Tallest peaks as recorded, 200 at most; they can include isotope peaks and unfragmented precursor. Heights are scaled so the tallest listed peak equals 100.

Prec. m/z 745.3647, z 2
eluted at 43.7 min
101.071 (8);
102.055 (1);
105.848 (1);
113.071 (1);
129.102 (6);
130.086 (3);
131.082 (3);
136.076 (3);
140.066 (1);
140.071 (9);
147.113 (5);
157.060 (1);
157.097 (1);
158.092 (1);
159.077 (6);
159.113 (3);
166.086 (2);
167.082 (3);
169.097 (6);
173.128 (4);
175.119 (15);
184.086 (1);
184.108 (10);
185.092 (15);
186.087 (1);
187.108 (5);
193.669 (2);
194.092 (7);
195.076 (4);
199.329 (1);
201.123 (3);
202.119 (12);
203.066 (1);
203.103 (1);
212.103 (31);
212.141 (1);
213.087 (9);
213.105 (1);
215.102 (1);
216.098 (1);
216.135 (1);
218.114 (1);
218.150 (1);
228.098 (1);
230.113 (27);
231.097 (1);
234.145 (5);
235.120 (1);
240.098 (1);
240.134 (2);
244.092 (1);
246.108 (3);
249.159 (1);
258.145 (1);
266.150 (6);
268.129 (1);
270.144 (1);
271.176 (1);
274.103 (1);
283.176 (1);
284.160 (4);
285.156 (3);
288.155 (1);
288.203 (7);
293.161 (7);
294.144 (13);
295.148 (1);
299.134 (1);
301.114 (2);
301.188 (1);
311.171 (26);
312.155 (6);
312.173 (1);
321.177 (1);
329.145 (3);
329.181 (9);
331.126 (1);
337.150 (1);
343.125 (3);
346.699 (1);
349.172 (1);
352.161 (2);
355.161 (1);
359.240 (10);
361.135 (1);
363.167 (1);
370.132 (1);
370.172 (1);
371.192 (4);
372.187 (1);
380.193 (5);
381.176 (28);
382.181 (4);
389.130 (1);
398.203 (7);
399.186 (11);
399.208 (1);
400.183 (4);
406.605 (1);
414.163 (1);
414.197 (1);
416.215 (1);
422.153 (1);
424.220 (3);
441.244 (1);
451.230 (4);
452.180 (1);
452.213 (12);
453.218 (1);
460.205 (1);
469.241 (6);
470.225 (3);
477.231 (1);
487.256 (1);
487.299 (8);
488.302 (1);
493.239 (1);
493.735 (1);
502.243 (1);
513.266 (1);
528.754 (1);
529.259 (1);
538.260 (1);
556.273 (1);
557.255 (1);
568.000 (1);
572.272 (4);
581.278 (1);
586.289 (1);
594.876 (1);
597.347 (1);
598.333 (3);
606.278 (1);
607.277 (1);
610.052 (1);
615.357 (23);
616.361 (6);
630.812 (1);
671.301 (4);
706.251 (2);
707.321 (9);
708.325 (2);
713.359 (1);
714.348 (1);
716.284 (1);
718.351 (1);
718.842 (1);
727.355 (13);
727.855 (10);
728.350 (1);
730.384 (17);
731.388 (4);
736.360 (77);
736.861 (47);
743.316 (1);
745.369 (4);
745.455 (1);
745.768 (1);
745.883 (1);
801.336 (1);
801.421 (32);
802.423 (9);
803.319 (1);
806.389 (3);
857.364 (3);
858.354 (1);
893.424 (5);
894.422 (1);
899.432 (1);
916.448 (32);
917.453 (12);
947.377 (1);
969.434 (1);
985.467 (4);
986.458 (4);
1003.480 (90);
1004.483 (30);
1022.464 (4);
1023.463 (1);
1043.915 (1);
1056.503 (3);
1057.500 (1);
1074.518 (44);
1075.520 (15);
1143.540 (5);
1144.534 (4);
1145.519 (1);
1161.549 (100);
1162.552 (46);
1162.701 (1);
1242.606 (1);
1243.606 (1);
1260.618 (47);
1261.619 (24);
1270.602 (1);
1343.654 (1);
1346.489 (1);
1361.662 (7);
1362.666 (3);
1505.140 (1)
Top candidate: QTVSASDADQQALR [almost certain, 99%]
Mods: none | Molecular formula: C59H100N20O25 | Matched intensity: 76%
Identified fragments: 1161.549 y11, 1003.480 y9, 736.360 parent-H2O^2, 1260.618 y12, 736.861 parent-H2O^2 iso1, 1162.552 y11 iso1, 1074.518 y10, 801.421 y7, 916.448 y8, 212.103 b2-H2O, 1004.483 y9 iso1, 230.113 b2, 311.171 b3-H2O, 1261.619 y12 iso1, 615.357 y5, 730.384 y6, 1075.520 y10 iso1, 175.119 y1, 202.119 a2, 917.453 y8 iso1, 399.186 b4-NH3, 359.240 y3, 329.181 b3, 213.087 b2-NH3, 802.423 y7 iso1, 487.299 y4, 101.071 a1, 398.203 b4-H2O, 1361.662 y13, 288.203 y2, 616.361 y5 iso1, 469.241 b5-H2O, 312.155 b3-NH3, 169.097 internal VS-H2O, 159.077 internal SA, 187.108 internal VS, 1143.540 y11-H2O, 1144.534 y11-H2O iso1, 572.272 y11-H2O^2, 731.388 y6 iso1, 671.301 b7-H2O, 745.369 parent^2, 986.458 y9-NH3, 173.128 internal TV-CO, 985.467 y9-H2O, 159.113 internal VS-CO, 857.364 b9-H2O, 1056.503 y10-H2O, 1362.666 y13 iso1, 201.123 internal TV, 470.225 b5-NH3, 246.108 internal SAS, 598.333 y5-NH3, 131.082 internal SA-CO, 240.134 internal VSA-H2O, 158.092 y1-NH3, 487.256 b5, 1242.606 y12-H2O, 630.812 y12^2, 502.243 y9^2, 312.173 b3-H2O iso1, 216.098 internal DQ-CO, 557.255 b6-NH3, 203.066 internal SD, 441.244 internal QQAL, 556.273 b6-H2O, 488.302 y4 iso1, 416.215 b4, 493.239 y9-H2O^2, 581.278 y11^2, 529.259 y10-H2O^2 iso1, 389.130 internal SDAD, 258.145 internal VSA, 274.103 internal ASD, 361.135 internal SASD, 1243.606 y12-H2O iso1, 228.098 internal SAS-H2O, 288.155 internal TVS, 271.176 y2-NH3, 1343.654 y13-H2O, 244.092 internal DQ, 1057.500 y10-H2O iso1, 213.105 b2-H2O iso1, 528.754 y10-H2O^2, 713.359 y6-NH3, 858.354 b9-NH3, 301.188 a3, 270.144 internal TVS-H2O, 743.316 b8-NH3, 399.208 b4-H2O iso1

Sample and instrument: Organism of origin: Homo sapiens. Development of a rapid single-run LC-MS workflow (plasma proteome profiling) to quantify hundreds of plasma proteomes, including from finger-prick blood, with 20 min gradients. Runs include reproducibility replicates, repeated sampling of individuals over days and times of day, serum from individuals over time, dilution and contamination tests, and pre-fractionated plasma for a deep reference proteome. Fragmentation mode: HCD.